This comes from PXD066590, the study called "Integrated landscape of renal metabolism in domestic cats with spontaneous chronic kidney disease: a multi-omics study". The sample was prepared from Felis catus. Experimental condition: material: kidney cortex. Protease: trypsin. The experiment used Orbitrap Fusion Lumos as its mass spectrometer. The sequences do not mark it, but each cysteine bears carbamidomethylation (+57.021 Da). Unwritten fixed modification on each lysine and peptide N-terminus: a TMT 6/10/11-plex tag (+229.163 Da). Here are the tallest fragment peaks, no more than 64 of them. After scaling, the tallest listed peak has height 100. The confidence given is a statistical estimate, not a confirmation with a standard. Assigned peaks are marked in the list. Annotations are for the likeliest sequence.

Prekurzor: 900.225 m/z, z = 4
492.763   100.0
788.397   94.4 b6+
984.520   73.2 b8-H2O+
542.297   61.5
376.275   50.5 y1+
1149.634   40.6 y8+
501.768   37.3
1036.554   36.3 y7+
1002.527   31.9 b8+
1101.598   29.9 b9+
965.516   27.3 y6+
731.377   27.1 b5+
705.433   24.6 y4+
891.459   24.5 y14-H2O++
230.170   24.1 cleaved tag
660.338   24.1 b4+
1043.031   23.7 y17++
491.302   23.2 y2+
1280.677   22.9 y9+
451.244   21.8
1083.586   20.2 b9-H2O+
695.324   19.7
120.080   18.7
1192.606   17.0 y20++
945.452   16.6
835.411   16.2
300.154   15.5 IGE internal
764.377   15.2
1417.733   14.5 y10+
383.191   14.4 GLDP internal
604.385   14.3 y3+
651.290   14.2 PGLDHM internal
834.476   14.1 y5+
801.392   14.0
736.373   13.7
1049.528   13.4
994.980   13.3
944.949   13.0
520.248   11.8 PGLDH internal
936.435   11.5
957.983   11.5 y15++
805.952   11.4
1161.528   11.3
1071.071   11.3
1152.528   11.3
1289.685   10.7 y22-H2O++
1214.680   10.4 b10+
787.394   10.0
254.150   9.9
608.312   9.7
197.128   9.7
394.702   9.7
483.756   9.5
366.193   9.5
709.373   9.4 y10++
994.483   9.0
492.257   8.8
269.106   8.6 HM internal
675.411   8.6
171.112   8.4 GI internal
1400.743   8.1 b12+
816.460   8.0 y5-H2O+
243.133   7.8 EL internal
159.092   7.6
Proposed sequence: SVEDAGITVIGELGLDPGLDHMLAMETIDK - near certain, 99%
Monoisotopic mass: 3596.8723 Da; Cleavages seen: 19 of 29; Source protein: Saccharopine dehydrogenase (NAD(+), L-glutamate-forming) (AASS, A0ABI7W0N0); Protein's organism: Felis catus; Neutral mass: 3596.871 Da; Order not shown by the fragments: S1-D4, I7-T8, G11-E12, G14-L15, D16-D20